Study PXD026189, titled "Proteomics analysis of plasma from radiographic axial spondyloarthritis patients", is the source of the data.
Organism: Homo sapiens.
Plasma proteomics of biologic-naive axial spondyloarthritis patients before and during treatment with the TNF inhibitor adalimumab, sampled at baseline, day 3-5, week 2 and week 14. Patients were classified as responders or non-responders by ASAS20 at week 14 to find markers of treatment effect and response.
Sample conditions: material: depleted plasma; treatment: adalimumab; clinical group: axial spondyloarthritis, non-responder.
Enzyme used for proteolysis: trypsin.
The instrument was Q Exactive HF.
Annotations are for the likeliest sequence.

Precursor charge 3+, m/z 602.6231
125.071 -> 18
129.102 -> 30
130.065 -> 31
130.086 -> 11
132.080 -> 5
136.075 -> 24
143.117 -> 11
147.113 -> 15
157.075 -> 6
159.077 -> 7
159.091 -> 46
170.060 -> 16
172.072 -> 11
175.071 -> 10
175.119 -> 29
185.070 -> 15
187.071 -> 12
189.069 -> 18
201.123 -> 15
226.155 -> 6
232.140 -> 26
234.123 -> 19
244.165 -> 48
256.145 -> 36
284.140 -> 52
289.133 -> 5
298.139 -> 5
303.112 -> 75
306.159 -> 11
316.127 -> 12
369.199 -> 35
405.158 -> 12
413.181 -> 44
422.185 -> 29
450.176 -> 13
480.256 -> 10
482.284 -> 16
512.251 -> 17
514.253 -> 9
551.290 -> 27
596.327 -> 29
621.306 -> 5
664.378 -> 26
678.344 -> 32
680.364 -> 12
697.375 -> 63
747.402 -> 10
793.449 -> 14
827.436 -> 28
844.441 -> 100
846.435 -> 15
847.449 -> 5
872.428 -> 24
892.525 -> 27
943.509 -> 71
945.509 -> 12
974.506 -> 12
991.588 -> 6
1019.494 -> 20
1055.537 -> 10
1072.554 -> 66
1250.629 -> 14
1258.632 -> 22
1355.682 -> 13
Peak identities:
y(1)+ +R: 175.12
y(2)+ +G: 232.14
y(3)+ +H: 369.20
y(4)+ +I: 482.28
y(5)+ +N: 596.33
y(6)+ +T: 697.38
y(7)+ +F: 844.44
y(8)+ +V: 943.51
y(9)+ +Q(+0.98): 1072.55
y(10)+ +W: 1258.63
y(11)+ +P: 1355.68
y(11)++: 678.34
b(2)+ +MG: 189.07
b(3)+ +N: 303.11
b(4)+ +F: 450.18
y(10)-NH3++: 621.31
a(4)+: 422.19
internal GN: 172.07
internal PW-CO: 256.15
internal PW: 284.14
internal WQ(+0.98): 316.13
internal PWQ(+0.98): 413.18
internal PWQ(+0.98)V: 512.25
imm(W): 159.09
Possible peptides:
- MGNFPWQ(+0.98)VFTNIHGR with an M+1 precursor | 90%
Mods: deamidation on Q7
Formula: C83H117N23O21S
Intensity explained: 58%
Backbone bonds with an ion: 13 of 14
Neutral mass: 1804.847 Da (M+1 peak)
Stretches of unproven order: M1-G2